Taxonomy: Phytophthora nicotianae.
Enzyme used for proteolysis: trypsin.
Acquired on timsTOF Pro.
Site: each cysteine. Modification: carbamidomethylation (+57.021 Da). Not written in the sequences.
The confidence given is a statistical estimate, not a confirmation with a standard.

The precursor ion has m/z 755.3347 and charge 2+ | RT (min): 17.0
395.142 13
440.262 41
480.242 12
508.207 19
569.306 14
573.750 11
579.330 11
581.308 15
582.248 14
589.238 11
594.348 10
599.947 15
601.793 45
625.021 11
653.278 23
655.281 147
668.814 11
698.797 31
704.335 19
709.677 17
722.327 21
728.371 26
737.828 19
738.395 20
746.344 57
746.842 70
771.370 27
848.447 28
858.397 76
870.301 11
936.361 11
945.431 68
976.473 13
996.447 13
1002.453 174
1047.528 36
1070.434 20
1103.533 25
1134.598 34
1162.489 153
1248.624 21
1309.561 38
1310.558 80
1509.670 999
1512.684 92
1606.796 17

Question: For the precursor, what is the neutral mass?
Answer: From (m/z − 1.00728) × 2 we get 1508.655 Da.

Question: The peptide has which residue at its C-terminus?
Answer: It is arginine (R).

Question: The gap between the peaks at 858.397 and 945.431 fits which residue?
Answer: The spacing of 87.034 matches serine (S), whose residue mass is 87.032.

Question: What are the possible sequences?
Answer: LSFCGSSDSEPAPR (prob. 99%)

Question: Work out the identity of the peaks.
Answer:
- 1509.670: parent+
- 1002.453: y10+
- 1162.489: y11+
- 655.281: y12++
- 858.397: y8+
- 746.842: parent-H2O++ iso1
- 945.431: y9+
- 746.344: parent-H2O++
- 440.262: y4+
- 1309.561: y12+
- 698.797: y13++
- 771.370: y7+
- 569.306: y5+
- 395.142: SFC internal

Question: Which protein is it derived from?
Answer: MARVEL domain-containing protein (L915_10788, W2GPH2), residues 413 to 426 (not unique: other genes encoding it, 4).

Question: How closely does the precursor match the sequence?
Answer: Referenced to the computed m/z of 755.3356, the error is -1.1 ppm.